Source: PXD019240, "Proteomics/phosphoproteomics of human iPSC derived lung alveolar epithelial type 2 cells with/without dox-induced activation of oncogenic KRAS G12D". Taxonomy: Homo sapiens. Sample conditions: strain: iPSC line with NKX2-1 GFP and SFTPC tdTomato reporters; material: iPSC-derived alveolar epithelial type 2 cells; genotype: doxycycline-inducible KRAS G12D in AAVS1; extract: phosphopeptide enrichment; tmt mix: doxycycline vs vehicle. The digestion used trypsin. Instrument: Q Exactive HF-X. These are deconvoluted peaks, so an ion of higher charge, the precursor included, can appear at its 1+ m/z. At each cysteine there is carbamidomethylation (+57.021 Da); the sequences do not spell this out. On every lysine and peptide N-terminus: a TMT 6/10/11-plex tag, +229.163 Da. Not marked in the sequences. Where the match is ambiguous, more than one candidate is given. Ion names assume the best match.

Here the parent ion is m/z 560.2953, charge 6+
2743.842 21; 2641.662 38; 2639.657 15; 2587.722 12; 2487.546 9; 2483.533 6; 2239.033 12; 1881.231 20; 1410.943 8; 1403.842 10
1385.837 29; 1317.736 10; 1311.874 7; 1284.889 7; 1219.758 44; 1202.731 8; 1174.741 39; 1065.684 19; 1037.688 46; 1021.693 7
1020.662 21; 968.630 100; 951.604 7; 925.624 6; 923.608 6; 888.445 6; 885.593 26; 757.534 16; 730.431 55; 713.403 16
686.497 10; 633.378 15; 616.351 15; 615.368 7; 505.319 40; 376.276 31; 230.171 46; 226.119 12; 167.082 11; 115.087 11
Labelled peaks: y1 +K at 376.276, y2 +E at 505.319, y3 +Q at 633.378, y4 +P at 730.431, b2 +VK at 686.497, b3 +A at 757.534, b4 +Q at 885.593, b8 at 1317.736, y3-H2O at 615.368, y3-NH3 at 616.351, y4-NH3 at 713.403, b5-H3PO4 at 968.630, b6-H3PO4 at 1065.684, b8-H3PO4 at 1219.758, b10-H3PO4 at 1403.842, int PQ at 226.119, intact tag at 230.171
Likeliest peptide: VKAQT(ph)PPGPSLSGSKS(ph)PCPQEK (0.55); or VKAQT(ph)PPGPSLS(ph)GSKSPCPQEK (0.20); or VKAQT(ph)PPGPSLSGS(ph)KSPCPQEK (0.15)
Localization is not certain.